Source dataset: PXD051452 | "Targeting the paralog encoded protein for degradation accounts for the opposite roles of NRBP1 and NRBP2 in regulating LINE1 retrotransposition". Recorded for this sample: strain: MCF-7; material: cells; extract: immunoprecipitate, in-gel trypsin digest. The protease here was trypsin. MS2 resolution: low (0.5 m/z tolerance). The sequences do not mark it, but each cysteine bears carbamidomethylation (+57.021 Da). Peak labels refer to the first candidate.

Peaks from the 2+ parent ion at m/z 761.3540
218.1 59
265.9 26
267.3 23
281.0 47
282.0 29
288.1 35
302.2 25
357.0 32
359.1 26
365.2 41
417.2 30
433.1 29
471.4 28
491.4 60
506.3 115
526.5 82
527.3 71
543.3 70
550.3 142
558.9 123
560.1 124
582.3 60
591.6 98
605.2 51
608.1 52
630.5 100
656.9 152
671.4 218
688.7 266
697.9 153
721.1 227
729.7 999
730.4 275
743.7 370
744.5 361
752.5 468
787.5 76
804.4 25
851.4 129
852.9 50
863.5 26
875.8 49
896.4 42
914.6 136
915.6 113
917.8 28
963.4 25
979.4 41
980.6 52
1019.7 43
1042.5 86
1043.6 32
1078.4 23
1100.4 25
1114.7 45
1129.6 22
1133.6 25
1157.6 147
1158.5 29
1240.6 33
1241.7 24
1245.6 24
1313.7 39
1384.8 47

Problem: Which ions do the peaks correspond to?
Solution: y(2) = 218.1, y(3) = 365.2, y(7) = 851.4, y(9)^2+ = 558.9, y(10) = 1245.6, b(4) = 543.3, b(5) = 671.4, b(7) = 914.6, b(8) = 1042.5, b(9) = 1157.6, b(11)^2+ = 688.7, b(7)-H2O = 896.4, a(9) = 1129.6, p-H2O^2+ = 752.5, b(8) iso1 = 1043.6, b(9) iso1 = 1158.5

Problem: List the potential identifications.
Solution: FEEHKNEKDM[Oxidation]AK
Match probability: 99%

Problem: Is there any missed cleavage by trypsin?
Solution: 2 left uncut: after K5 and K8.

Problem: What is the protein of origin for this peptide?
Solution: NADH dehydrogenase [ubiquinone] 1 beta subcomplex subunit 9 (NDUFB9, Q9Y6M9), residues 48 to 59.